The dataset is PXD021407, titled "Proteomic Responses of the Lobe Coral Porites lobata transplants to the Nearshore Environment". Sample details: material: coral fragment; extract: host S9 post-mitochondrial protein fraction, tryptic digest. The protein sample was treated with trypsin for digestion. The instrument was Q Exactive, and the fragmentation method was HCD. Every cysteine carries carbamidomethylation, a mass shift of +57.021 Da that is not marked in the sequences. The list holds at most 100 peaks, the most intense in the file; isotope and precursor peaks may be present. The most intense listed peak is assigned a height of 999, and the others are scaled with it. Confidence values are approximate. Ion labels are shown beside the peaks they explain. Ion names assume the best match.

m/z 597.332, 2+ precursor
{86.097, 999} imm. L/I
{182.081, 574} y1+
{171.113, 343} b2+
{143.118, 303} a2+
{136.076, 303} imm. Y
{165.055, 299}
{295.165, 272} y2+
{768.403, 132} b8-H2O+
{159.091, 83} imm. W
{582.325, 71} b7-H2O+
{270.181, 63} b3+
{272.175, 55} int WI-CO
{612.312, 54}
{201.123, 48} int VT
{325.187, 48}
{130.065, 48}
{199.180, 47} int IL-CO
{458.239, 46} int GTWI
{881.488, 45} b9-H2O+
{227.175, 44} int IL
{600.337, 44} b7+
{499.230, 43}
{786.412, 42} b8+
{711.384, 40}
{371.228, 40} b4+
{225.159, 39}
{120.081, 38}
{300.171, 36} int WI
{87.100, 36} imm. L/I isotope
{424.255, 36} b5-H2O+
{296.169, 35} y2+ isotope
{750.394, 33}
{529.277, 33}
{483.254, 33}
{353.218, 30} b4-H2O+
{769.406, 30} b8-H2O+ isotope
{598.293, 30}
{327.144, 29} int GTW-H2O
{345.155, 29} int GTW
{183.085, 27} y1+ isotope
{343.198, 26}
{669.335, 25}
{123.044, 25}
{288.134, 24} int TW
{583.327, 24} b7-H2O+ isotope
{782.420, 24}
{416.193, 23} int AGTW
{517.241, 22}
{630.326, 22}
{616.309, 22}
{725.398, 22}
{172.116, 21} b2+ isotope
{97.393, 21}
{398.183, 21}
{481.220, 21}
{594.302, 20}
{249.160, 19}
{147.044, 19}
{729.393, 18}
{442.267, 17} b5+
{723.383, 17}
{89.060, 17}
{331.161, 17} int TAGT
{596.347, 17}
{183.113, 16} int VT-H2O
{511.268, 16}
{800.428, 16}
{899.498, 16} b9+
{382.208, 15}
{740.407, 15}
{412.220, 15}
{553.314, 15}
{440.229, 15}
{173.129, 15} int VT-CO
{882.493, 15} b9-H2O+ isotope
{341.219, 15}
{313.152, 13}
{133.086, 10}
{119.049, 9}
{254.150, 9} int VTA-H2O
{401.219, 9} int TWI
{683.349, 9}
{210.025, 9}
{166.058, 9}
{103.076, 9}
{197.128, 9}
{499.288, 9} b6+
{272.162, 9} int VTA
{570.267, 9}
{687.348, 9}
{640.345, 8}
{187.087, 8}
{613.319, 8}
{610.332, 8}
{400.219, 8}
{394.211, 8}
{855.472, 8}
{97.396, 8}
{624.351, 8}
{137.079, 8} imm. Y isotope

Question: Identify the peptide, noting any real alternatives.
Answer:
- AVVTAGTWILY [99%]

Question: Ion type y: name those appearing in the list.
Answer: y1 and y2.